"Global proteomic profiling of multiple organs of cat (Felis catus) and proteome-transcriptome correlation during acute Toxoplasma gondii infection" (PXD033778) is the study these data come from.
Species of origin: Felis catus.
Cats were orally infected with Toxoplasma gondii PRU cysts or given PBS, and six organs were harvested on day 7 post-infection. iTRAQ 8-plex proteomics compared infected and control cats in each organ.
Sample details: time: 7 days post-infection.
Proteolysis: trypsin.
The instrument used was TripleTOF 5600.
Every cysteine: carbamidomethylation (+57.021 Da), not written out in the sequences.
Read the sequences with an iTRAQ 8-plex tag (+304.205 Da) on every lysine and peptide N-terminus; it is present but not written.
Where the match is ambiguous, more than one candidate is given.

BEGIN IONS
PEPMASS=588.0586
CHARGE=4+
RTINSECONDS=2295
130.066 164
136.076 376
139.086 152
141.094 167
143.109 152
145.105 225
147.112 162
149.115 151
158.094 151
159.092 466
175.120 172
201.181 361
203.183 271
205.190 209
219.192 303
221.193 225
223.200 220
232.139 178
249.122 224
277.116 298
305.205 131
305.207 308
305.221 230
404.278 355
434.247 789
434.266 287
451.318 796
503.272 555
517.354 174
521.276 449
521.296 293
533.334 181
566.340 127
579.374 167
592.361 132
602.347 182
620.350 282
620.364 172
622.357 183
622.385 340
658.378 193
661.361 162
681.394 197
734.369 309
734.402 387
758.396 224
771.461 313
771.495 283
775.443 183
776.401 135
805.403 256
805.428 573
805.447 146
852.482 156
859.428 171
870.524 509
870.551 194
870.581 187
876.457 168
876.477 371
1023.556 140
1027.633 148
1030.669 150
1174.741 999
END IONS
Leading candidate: ESVNAAFEMTLTEGNK
Certainty: firm, 99%
Could also be: n/a
PTMs: only the fixed ones
Chemical formula: C87[13C]14H165N25[15N]2O34S
Calculated monoisotopic mass: 2348.2143 Da
Mass error: -3.8 ppm
Intensity explained: 29%
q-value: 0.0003
From protein: Enoyl-CoA hydratase, mitochondrial (A0ABI7X9J1)
Protein positions: 466-481
Residues whose order the peaks leave open: E8-L11, T12-E13, G14-N15
What each peak is:
434.247 b1
451.318 y1
503.272 b2-H2O
521.296 b2
592.361 a3
602.347 b3-H2O
620.350 b3
622.385 y3
734.402 b4
805.428 b5
852.482 y5
876.477 b6
1023.556 b7